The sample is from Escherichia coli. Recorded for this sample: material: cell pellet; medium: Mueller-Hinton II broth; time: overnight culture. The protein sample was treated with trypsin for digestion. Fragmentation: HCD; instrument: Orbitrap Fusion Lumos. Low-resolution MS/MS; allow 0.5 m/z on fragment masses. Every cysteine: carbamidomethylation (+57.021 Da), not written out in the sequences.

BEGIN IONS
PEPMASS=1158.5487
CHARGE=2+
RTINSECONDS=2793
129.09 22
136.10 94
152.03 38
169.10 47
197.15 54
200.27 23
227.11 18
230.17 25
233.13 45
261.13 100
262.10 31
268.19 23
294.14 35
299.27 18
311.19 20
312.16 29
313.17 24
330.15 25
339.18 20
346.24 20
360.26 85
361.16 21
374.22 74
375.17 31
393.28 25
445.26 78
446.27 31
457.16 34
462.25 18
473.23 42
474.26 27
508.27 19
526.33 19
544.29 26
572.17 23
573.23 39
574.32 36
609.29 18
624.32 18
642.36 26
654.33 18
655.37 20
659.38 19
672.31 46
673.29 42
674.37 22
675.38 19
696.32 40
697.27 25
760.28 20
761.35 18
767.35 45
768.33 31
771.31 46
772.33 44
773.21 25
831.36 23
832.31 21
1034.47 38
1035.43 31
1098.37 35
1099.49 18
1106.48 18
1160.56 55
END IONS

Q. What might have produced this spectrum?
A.
1) VPYIAQVM(ox)NDAPAVASTDYM(ox)K - firm, 99%

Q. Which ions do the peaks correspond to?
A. y1-18 = 129.09, Y immonium = 136.10, a2 = 169.10, b2 = 197.15, y2 = 294.14, b3 = 360.26, b3 M+1 = 361.16, a4 = 445.26, y3 = 457.16, b4 = 473.23, b5-18 = 526.33, b5 = 544.29, y4 = 572.17, b6-18 = 654.33, b6-17 = 655.37, b6 = 672.31, y5 = 673.29, y5 M+1 = 674.37, y6 = 760.28, b7 = 771.31, y7 = 831.36, y10 = 1098.37, y10 M+1 = 1099.49